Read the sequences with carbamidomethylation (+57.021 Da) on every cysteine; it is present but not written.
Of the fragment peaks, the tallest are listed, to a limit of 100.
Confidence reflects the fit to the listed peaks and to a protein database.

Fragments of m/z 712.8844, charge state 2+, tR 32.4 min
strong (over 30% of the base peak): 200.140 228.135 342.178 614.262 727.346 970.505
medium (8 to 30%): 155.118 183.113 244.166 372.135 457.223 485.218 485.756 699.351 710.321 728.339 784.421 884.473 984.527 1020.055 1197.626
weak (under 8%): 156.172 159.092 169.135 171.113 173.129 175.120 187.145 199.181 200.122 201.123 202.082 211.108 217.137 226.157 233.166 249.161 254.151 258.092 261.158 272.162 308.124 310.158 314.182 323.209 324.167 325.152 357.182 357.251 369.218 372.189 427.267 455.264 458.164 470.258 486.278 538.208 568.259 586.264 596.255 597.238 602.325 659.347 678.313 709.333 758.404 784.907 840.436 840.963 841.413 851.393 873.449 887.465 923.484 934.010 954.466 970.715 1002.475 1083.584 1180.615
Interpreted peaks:
y2 +PK	244.166
y3 +I	357.251
y7	873.449
y8 +P	970.505
y8++	485.756
y9 +I	1083.584
y10 +N	1197.626
b2 +NI	228.135
b3 +N	342.178
b4 +I	455.264
y2-H2O	226.157
y10-NH3	1180.615
b2-NH3	211.108
b3-H2O	324.167
b3-NH3	325.152
a2	200.140
a3	314.182
a4	427.267
int PC	258.092
int PCN	372.135
int NIPC	485.218
int PCNIE	614.262
int PCNIEI	727.346
Candidate peptides:
1. NINIPCNIEIPK (confident, 99%)
Modifications: only the fixed ones | Calculated monoisotopic mass: 1423.7493 Da | Precursor mass error: +3.4 ppm | Cleavages seen: 6 of 11 | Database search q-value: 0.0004 | Observed mass: 1423.754 Da | Order taken from the database: N1-I2, C6-E9, P11-K12

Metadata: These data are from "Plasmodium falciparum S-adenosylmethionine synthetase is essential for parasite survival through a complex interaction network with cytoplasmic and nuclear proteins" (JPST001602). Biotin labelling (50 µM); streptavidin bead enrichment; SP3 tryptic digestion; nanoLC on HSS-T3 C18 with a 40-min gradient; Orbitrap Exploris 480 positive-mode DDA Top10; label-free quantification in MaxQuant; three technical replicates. Conditions of this sample: organism: Plasmodium falciparum; strain: NF54; extract: streptavidin pull-down of biotinylated proteins; method: nanoLC-MS/MS Orbitrap Exploris 480 DDA positive mode. The proteins were cleaved with trypsin. Method used for fragmentation: HCD.